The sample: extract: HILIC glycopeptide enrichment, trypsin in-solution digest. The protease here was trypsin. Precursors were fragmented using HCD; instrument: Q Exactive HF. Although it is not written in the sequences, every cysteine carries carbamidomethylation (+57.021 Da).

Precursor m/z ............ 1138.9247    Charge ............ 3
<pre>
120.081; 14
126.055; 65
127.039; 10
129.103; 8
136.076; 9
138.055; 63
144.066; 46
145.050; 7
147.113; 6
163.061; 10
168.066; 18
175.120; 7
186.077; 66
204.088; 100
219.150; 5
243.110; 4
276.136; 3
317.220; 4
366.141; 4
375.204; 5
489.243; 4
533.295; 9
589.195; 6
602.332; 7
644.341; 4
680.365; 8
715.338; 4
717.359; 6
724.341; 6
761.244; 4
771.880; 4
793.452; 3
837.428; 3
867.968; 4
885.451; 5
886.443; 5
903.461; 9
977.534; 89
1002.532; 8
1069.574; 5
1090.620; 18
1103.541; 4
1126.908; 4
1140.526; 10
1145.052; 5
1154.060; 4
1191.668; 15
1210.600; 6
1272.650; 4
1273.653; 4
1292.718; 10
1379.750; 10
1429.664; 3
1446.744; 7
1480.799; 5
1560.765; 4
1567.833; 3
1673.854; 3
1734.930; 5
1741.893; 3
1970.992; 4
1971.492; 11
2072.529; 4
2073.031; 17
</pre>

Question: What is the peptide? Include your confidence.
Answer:
  VFQNLDSVVDDNTILSSSTSTTLPSLFSEGLK	99%

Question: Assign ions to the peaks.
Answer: 120.08: immonium F, 129.10: y(1)-H2O, 147.11: y(1), 219.15: a(2), 317.22: y(3), 375.20: b(3), 533.30: y(5), 602.33: b(5), 680.37: y(6), 717.36: b(6), 793.45: y(7), 885.45: b(8)-H2O, 886.44: b(8)-NH3, 903.46: b(8), 977.53: y(9), 1002.53: b(9), 1090.62: y(10), 1191.67: y(11), 1292.72: y(12), 1379.75: y(13), 1429.66: b(13)-H2O, 1480.80: y(14), 1560.77: b(14), 1567.83: y(15), 1673.85: b(15), 1741.89: y(17)

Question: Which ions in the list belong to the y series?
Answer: y1, y3, y5, y6, y7, y9, y10, y11, y12, y13, y14, y15 and y17.

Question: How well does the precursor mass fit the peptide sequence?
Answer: Calc. m/z 1138.9103, error +12.7 ppm.